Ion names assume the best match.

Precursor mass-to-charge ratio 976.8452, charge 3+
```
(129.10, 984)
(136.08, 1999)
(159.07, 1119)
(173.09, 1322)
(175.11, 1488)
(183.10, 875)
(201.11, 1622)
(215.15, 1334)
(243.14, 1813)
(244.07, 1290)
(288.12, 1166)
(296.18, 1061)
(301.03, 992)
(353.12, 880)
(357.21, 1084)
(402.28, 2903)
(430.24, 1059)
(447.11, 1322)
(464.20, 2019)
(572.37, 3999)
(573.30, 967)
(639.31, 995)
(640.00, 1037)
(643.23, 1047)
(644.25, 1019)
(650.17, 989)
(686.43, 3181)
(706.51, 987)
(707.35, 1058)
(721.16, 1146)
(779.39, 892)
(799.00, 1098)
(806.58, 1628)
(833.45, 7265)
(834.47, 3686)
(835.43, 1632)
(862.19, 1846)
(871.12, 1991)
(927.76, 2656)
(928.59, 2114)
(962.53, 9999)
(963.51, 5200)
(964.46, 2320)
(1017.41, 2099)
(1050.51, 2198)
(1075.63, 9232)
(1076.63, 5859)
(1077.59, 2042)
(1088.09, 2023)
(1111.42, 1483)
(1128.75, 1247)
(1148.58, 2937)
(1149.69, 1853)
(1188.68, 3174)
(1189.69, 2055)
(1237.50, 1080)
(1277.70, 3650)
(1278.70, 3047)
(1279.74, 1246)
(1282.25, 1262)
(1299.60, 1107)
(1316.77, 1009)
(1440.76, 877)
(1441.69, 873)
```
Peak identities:
y8	962.53
y9	1075.63
y7	833.45
y9 13C	1076.63
y8 13C	963.51
y5	572.37
y7 13C	834.47
b13	1277.70
y6	686.43
y10	1188.68
b13 13C	1278.70
b12	1148.58
y3	402.28
b18^2	927.76
y10 13C	1189.69
immonium Y	136.08
b17^2	871.12
b12 13C	1149.69
b17-18^2	862.19
b2	201.11
y1	175.11
a2	173.09
y2	288.12
b14^2	721.16
b3-18	296.18
a5	430.24
y11	1316.77
b13^2	639.31
y5 13C	573.30
b8	779.39
b14	1440.76
b2-18	183.10
b14 13C	1441.69
First choice: VTLGSIAHQAGLEYGDQLLEFNGINLR
Est. probability: 99%
Runners-up: none in contention
Formula: C130H206N36O41
Theoretical neutral mass: 2927.5141 Da
Backbone bonds with an ion: 15 of 26
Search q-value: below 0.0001
Protein: Disks large homolog 5 (Dlg5, E9Q9R9)
Residues: 1377-1403
Species: Mus musculus
Stretches of unproven order: V1-T2, L3-H8, Q9-L12, G15-D16, G23-I24

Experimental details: organism=Mus musculus. Sample details: strain: TX1072 female embryonic stem cell line or derived clone; material: embryonic stem cell nuclear extract; extract: anti-FLAG immunoprecipitation, on-bead digest. For digestion, trypsin was used. Peptides were fragmented with HCD and the spectra were recorded on Orbitrap Fusion. Expect fragment mass errors of up to 0.5 m/z.